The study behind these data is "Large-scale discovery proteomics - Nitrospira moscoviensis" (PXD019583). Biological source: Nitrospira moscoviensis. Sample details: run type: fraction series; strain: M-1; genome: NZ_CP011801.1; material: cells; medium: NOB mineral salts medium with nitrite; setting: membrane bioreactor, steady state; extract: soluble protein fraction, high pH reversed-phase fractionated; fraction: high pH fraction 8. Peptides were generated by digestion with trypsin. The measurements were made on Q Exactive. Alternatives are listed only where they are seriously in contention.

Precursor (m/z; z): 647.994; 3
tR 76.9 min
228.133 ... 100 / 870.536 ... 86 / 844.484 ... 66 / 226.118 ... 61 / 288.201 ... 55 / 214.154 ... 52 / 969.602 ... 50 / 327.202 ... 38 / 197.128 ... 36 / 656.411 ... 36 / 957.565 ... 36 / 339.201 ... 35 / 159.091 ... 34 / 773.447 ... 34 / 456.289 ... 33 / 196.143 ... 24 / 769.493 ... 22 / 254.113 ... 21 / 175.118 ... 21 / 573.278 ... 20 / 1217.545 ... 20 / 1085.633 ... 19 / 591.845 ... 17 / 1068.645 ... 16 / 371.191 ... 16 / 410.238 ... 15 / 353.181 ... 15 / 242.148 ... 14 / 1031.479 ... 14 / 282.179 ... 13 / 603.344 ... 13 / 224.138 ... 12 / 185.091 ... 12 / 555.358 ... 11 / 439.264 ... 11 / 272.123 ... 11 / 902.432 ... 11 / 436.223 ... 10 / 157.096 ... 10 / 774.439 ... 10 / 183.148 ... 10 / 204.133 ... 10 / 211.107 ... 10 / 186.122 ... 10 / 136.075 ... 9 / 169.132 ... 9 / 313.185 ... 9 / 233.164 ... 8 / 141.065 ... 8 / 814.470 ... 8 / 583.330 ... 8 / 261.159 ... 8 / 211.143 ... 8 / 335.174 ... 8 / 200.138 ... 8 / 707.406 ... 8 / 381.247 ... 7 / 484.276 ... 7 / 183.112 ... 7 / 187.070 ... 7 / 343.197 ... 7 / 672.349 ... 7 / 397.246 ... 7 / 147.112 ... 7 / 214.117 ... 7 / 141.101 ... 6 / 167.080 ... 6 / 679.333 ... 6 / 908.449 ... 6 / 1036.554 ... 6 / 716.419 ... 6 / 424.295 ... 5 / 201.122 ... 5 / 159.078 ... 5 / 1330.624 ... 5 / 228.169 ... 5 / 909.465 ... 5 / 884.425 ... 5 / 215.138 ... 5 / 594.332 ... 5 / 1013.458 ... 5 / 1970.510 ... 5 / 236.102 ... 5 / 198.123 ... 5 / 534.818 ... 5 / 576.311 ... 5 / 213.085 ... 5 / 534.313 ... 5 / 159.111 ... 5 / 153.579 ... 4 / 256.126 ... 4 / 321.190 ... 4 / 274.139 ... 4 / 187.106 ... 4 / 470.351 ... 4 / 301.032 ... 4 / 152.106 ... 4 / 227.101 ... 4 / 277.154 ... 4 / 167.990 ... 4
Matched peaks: 147.112 y1+ +K, 204.133 y2+ +G, 335.174 y3+ +M, 436.223 y4+ +T, 573.278 y5+ +H, 672.349 y6+ +V, 902.432 y8+ +ET, 1031.479 y9+ +E, 1217.545 y10+ +W, 1330.624 y11+ +L, 242.148 b2+ +QL, 339.201 b3+ +P, 186.122 y2-H2O+, 187.106 y2-NH3+, 884.425 y8-H2O+, 1013.458 y9-H2O+, 224.138 b2-H2O+, 321.190 b3-H2O+, 594.332 b6-H2O+, 707.406 b7-H2O+, 214.154 a2+, 159.091 Imm-W
Leading candidate: QLPSSVLWEETVHTMGK
Estimated confidence: 99%
Runners-up: nothing close
PTMs: none | Formula: C86H136N22O27S | Intensity explained: 20% | Backbone bonds with an ion: 12 of 16 | Organism: Nitrospira moscoviensis
Likely interfering peptide: LNVVTLTVPALR, 2+, precursor 648.41. Ions: 175.118 y1+, 228.133 b2+, 288.201 y2+, 327.202 b3+, 456.289 y4+, 555.358 y5+, 769.493 y7+, 870.536 y8+, 969.602 y9+